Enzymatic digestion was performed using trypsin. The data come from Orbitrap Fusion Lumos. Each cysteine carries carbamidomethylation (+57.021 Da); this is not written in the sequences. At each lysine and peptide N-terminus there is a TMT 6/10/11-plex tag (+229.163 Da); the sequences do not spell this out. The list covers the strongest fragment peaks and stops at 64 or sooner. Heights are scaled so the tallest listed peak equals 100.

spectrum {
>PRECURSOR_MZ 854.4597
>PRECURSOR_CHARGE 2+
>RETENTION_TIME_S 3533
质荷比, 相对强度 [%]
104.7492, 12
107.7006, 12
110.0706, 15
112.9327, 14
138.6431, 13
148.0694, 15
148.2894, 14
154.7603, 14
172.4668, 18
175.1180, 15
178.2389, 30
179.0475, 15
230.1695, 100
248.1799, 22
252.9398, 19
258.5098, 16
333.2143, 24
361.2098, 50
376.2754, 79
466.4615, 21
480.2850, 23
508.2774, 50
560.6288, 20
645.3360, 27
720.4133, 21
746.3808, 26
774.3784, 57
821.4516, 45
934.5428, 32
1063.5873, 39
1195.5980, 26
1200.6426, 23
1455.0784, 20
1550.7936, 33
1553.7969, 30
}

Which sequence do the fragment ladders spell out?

Since the precursor at m/z 854.4597 has charge 2+, its neutral mass is 1706.905 Da.

In the y series, reading runs from the C-terminus and begins at water plus a proton (19.018):
y1 376.2754: +357.2576 = K(+229.16)
y(n) 720.4133: +344.1379 = a gap (residues unknown)
y(n) 821.4516: +101.0383 = T
y(n) 934.5428: +113.0912 = L/I
y(n) 1063.5873: +129.0445 = E
y(n) 1200.6426: +137.0553 = H
Beyond the last y ion, up to the whole peptide (MH+): 507.27 = maybe D + Y, or F + M, after taking off the terminal +229.16; order not shown

b-ion ladder, read starting at the N-terminus, from a single proton (1.007):
b1 361.2098: +360.2025 = M with the terminal +229.16
b2 508.2774: +147.0676 = F
b3 645.3360: +137.0586 = H
b4 774.3784: +129.0424 = E

Putting the steps together: MFHELT[344.1379 Da]K. This is not a full sequence. L stands for leucine or isoleucine, which have the same mass.

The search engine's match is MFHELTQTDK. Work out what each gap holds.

The gap of 344.1379 is QTD, calculated 344.133.
Total: 1706.907 Da calculated, 1706.905 Da from the precursor.

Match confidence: 0.99
Peak assignments: imm H at 110.0706, tag ion at 230.1695, a1 at 333.2143, b1 at 361.2098, y1 at 376.2754, a2 at 480.2850, b2 at 508.2774, b3 at 645.3360, y4 at 720.4133, a4 at 746.3808, b4 at 774.3784, y5 at 821.4516, y6 at 934.5428, y7 at 1063.5873, y8 at 1200.6426